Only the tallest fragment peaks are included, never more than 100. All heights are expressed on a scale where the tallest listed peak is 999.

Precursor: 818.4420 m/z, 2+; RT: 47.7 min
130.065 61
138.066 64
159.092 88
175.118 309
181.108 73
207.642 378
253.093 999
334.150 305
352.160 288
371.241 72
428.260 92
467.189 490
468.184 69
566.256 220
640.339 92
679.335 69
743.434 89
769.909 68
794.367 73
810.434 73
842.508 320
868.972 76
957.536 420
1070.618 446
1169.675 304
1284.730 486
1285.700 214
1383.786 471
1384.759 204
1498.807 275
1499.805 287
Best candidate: HDVDVLDVEQVVIR - 99%
Monoisotopic mass: 1634.8628 Da; Precursor mass error: +4.1 ppm; Matched intensity: 72%; Cleavages seen: 9 of 13; Taxon: Amycolatopsis mediterranei; Residues the ladder does not order: E9-I13
Ion assignments: 175.118: y1 | 253.093: b2 | 334.150: b3-18 | 352.160: b3 | 467.189: b4 | 566.256: b5 | 679.335: b6 | 743.434: y6 | 794.367: b7 | 842.508: y7 | 957.536: y8 | 1070.618: y9 | 1169.675: y10 | 1383.786: y12 | 1498.807: y13 | 1499.805: y13 iso1

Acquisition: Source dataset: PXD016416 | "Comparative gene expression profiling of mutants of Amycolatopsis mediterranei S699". organism=Amycolatopsis mediterranei S699. Sample details: material: cells. Enzyme: trypsin. For these measurements the instrument was Q Exactive.